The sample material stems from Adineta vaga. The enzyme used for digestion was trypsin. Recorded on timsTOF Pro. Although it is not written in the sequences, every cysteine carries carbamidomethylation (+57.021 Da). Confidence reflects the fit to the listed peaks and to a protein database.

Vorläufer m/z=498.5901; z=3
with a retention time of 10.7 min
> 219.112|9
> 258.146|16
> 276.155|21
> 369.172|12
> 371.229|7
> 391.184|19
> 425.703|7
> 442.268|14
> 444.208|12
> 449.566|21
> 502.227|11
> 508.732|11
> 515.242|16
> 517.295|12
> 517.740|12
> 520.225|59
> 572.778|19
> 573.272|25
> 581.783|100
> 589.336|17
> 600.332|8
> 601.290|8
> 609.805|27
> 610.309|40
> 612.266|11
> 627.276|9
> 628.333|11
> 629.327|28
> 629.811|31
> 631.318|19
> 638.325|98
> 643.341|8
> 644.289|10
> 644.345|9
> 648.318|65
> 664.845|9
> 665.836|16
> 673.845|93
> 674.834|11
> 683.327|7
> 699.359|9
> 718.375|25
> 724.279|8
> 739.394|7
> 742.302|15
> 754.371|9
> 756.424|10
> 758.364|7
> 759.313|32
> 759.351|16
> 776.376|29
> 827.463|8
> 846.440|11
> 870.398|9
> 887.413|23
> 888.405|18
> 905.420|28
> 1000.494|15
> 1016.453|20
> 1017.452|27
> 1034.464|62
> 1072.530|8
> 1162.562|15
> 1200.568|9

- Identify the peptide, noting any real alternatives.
  - FALKEEQKEDEK, probability 0.99

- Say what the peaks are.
  276.155 (y2); 391.184 (y3); 520.225 (y4); 648.318 (y5); 776.376 (y6); 905.420 (y7); 1034.464 (y8); 517.740 (y8++); 1162.562 (y9); 581.783 (y9++); 638.325 (y10++); 673.845 (y11++); 449.566 (y11+++); 219.112 (b2); 589.336 (b5); 718.375 (b6); 846.440 (b7); 609.805 (b10++); 258.146 (y2-H2O); 758.364 (y6-H2O); 759.351 (y6-NH3); 887.413 (y7-H2O); 888.405 (y7-NH3); 444.208 (y7-H2O++); 1016.453 (y8-H2O); 508.732 (y8-H2O++); 572.778 (y9-H2O++); 573.272 (y9-NH3++); 629.327 (y10-H2O++); 629.811 (y10-NH3++); 664.845 (y11-H2O++); 601.290 (b10-NH3++); 371.229 (LKE internal); 442.268 (ALKE internal); 610.309 (b10++ M+1)